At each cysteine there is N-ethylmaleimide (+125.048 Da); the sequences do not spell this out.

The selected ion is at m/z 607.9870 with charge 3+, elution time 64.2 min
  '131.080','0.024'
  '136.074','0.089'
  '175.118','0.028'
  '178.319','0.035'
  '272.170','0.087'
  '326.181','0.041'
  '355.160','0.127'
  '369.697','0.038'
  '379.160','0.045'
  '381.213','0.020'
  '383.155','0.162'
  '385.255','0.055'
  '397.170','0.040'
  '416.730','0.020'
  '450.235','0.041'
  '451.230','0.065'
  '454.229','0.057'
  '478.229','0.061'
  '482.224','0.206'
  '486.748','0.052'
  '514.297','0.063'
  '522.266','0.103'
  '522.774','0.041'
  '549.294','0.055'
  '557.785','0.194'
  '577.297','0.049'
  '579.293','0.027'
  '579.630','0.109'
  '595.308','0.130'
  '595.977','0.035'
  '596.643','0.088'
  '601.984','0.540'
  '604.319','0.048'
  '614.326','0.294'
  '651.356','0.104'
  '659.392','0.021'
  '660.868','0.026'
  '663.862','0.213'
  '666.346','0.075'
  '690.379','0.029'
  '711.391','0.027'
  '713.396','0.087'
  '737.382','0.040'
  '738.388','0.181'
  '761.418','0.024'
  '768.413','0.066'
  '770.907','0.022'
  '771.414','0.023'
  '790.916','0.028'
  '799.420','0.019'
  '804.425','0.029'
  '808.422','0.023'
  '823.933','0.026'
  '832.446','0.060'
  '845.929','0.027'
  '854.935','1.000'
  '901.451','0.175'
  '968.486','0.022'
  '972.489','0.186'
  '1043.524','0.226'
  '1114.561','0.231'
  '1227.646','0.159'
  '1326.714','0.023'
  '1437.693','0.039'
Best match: LQ(-17.03)GDVVLAAAYSHELPR
Estimated probability: 75%
Alternatives: none of these [25%]
Peak assignments:
  '131.080','0.024' (n/a)
  '136.074','0.089' (immonium Y)
  '175.118','0.028' (y1)
  '178.319','0.035' (n/a)
  '272.170','0.087' (y2)
  '326.181','0.041' (y5^2+)
  '355.160','0.127' (n/a)
  '369.697','0.038' (y6^2+)
  '379.160','0.045' (b4-H2O)
  '381.213','0.020' (n/a)
  '383.155','0.162' (internal-Q(-17.03)GDV)
  '385.255','0.055' (y3)
  '397.170','0.040' (b4)
  '416.730','0.020' (n/a)
  '450.235','0.041' (n/a)
  '451.230','0.065' (y7^2+)
  '454.229','0.057' (n/a)
  '478.229','0.061' (b5-H2O)
  '482.224','0.206' (n/a)
  '486.748','0.052' (y8^2+)
  '514.297','0.063' (y4)
  '522.266','0.103' (y9^2+)
  '522.774','0.041' (n/a)
  '549.294','0.055' (n/a)
  '557.785','0.194' (y10^2+)
  '577.297','0.049' (b6-H2O)
  '579.293','0.027' (n/a)
  '579.630','0.109' (n/a)
  '595.308','0.130' (b6)
  '595.977','0.035' (n/a)
  '596.643','0.088' (n/a)
  '601.984','0.540' (p-H2O^3+)
  '604.319','0.048' (n/a)
  '614.326','0.294' (y11^2+)
  '651.356','0.104' (y5)
  '659.392','0.021' (n/a)
  '660.868','0.026' (n/a)
  '663.862','0.213' (y12^2+)
  '666.346','0.075' (n/a)
  '690.379','0.029' (b7-H2O)
  '711.391','0.027' (n/a)
  '713.396','0.087' (y13^2+)
  '737.382','0.040' (n/a)
  '738.388','0.181' (y6)
  '761.418','0.024' (b8-H2O)
  '768.413','0.066' (n/a)
  '770.907','0.022' (y14^2+)
  '771.414','0.023' (y14^2+ M+1)
  '790.916','0.028' (n/a)
  '799.420','0.019' (y15^2+)
  '804.425','0.029' (n/a)
  '808.422','0.023' (n/a)
  '823.933','0.026' (n/a)
  '832.446','0.060' (n/a)
  '845.929','0.027' (y16-H2O^2+)
  '854.935','1.000' (y16^2+)
  '901.451','0.175' (y7)
  '968.486','0.022' (n/a)
  '972.489','0.186' (y8)
  '1043.524','0.226' (y9)
  '1114.561','0.231' (y10)
  '1227.646','0.159' (y11)
  '1326.714','0.023' (y12)
  '1437.693','0.039' (b14)

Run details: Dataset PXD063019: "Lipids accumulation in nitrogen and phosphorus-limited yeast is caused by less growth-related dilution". Species listed for the study: Yarrowia lipolytica and Rhodotorula toruloides. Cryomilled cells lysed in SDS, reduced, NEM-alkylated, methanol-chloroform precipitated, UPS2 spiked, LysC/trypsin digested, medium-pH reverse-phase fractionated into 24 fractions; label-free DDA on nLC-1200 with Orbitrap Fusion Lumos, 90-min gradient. Sample details: strain: IFO0880; material: cells; method: label-free data-dependent acquisition, Orbitrap Fusion Lumos. Protease for the digest: trypsin. Fragmentation technique: HCD.